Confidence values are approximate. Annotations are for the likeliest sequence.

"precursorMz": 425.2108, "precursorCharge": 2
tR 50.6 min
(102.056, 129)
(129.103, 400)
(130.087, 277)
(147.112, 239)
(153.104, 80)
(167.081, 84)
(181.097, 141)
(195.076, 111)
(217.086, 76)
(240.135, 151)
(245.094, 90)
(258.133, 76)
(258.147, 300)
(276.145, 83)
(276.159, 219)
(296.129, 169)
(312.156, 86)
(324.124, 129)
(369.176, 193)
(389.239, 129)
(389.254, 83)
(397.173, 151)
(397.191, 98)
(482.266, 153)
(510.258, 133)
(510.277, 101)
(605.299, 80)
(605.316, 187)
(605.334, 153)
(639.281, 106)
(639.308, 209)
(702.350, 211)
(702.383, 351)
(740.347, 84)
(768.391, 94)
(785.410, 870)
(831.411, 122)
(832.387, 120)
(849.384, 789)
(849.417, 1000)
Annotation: y1 +K (147.112), y2 +E (276.159), y3 +L (389.239), y5 +SE (605.316), y6 +P (702.383), b2 +M[+15.9949]P (245.094), y1-H2O (129.103), y1-NH3 (130.087), y2-H2O (258.147), b2-CH4SO (181.097), b4-CH4SO (397.173), b5-CH4SO (510.258), b6-CH4SO (639.308), imm(E) (102.056)
Sequence: M[+15.9949]PSELEK, probability 0.99
Mods: oxidation on M1; Explained intensity: 36%; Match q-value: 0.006; Protein match: Protein S100-A8 (S100a8, P27005); Species: Mus musculus; Precursor neutral mass: 848.407 Da

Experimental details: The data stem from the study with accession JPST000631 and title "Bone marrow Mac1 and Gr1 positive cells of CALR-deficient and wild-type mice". Source species: Mus musculus. The sample: material: bone marrow Mac1+ Gr1+ cells; genotype: hematopoietic Calr knockout (Mx-cre;Calr f/-). The peptides come from proteins digested with trypsin. The instrument was TripleTOF 5600.